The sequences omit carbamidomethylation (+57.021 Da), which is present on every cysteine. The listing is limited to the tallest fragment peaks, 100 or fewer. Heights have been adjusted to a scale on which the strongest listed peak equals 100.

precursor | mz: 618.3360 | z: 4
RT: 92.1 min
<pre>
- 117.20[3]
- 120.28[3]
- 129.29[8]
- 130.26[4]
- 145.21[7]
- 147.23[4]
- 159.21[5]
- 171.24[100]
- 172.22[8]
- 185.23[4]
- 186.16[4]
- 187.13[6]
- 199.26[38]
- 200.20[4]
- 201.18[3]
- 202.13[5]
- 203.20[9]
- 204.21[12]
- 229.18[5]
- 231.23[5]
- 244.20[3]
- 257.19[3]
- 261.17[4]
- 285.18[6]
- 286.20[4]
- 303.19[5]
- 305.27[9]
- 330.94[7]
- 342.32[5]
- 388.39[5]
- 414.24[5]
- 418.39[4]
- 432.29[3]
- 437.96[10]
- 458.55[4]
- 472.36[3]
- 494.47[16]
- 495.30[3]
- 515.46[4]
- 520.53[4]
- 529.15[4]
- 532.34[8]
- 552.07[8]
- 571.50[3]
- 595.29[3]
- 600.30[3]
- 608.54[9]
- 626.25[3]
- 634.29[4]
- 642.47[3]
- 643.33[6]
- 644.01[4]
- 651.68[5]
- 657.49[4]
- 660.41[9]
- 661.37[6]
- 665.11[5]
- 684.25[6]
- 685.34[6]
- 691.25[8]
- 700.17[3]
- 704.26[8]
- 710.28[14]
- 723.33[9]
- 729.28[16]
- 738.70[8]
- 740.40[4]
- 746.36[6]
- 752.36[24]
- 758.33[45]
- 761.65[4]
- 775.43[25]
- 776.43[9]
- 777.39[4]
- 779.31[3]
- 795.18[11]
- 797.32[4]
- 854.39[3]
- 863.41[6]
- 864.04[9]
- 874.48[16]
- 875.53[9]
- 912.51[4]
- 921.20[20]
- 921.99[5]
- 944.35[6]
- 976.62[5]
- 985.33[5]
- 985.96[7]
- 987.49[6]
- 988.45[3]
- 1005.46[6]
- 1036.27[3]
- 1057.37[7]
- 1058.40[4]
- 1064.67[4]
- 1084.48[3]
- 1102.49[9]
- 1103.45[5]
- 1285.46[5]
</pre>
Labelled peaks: 147.23 = y1 +K | 204.21 = y2 +G | 305.27 = y3 +T | 418.39 = y4 +L | 532.34 = y5 +N | 660.41 = y6 +K | 775.43 = y7 +D | 874.48 = y8 +V | 987.49 = y9 +L | 494.47 = y9++ | 1102.49 = y10 +D | 608.54 = y11++ +L | 795.18 = y14++ +LFL | 921.20 = y16++ +N(+0.98)H | 1064.67 = y19++ +GTE | 710.28 = y19+++ | 758.33 = y21+++ +SG | 199.26 = b2 +VV | 171.24 = a2 | 437.96 = y8++ or y12-H2O+++ | 729.28 = y20+++ or y13-H2O++ | 776.43 = y7 13C | 875.53 = y8 13C | 988.45 = y9 13C | 1103.45 = y10 13C
Suggested sequence: VVSGGTEN(+0.98)HLFLLDLVDKNLTGK
Confidence in the match: 85%
Mods: deamidation on N8 | Intensity explained: 51% | Bonds covered: 15 of 22 | Neutral mass: 2469.315 Da | Residues the ladder does not order: S3-G4, G5-E7, N8-H9, L10-L12

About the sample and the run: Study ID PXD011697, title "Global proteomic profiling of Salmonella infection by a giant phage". The sample material stems from Salmonella phage SPN3US. Peptides were generated by digestion with trypsin. Instrument of acquisition: Orbitrap Fusion Lumos. Fragment tolerance: 0.5 m/z.